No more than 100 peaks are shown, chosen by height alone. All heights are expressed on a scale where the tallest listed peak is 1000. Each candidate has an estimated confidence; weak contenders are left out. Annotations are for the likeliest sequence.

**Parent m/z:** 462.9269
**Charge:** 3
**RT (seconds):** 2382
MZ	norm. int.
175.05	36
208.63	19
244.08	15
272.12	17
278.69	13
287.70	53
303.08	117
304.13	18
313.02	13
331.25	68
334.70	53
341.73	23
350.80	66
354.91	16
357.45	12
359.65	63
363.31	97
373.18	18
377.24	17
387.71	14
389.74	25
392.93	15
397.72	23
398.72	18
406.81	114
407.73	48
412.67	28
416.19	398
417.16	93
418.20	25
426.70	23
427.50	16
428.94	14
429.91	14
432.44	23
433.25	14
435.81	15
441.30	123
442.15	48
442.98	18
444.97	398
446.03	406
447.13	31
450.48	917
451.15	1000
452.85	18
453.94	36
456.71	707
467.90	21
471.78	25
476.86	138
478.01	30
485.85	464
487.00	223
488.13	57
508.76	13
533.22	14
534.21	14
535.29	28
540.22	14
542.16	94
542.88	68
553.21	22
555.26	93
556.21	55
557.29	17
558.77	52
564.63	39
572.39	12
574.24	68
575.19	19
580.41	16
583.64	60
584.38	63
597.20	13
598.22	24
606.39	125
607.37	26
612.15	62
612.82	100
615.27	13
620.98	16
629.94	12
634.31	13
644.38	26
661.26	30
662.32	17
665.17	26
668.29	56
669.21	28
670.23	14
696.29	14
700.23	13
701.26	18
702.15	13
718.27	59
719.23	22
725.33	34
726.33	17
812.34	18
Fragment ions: b9²⁺ (450.48) | prec-H2O³⁺ (456.71) | b10²⁺ (485.85) | y3 (416.19) | b10-H2O²⁺ (476.86) | b12²⁺ (606.39) | b9-H2O²⁺ (441.30) | y2 (303.08) | b8²⁺ (406.81) | b7²⁺ (363.31) | b11²⁺ (542.16) | b5 (555.26) | y3 iso1 (417.16) | y6²⁺ (331.25) | y5 (574.24) | y7²⁺ (359.65) | y7 (718.27) | b6 (668.29) | b6²⁺ (334.70) | y1 (175.05) | b7 (725.33) | y6 (661.26) | b6 iso1 (669.21) | y7 iso1 (719.23) | y5 iso1 (575.19) | b7 iso1 (726.33) | y6 iso1 (662.32)
Potential peptides:
- KPMVVLGSSALQR via the M+1 peak (0.90)
Explained intensity: 51%

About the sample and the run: Cleaved with trypsin. Spectra were acquired by CID fragmentation. Fragment tolerance: 0.5 m/z.